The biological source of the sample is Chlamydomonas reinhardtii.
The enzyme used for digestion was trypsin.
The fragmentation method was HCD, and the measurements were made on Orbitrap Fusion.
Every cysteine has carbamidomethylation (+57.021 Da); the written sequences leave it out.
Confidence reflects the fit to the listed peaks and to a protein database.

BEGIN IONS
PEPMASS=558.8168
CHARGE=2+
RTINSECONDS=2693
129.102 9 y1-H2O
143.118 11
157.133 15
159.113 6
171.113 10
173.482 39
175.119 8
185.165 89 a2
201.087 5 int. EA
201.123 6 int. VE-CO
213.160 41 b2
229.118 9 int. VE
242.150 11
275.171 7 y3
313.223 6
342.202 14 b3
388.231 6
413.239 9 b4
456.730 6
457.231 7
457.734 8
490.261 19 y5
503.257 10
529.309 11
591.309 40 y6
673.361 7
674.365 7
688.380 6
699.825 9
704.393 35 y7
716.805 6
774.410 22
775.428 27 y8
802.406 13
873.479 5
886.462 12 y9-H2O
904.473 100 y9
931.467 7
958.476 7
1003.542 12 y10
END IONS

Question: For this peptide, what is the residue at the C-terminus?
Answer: K = lysine.

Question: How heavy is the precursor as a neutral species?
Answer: Taking the proton mass 1.00728 off the m/z and then multiplying by 2 gives 1115.619 Da.

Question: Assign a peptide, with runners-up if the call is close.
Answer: IVEALTSQAGK 99%

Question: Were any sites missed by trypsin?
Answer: There are none.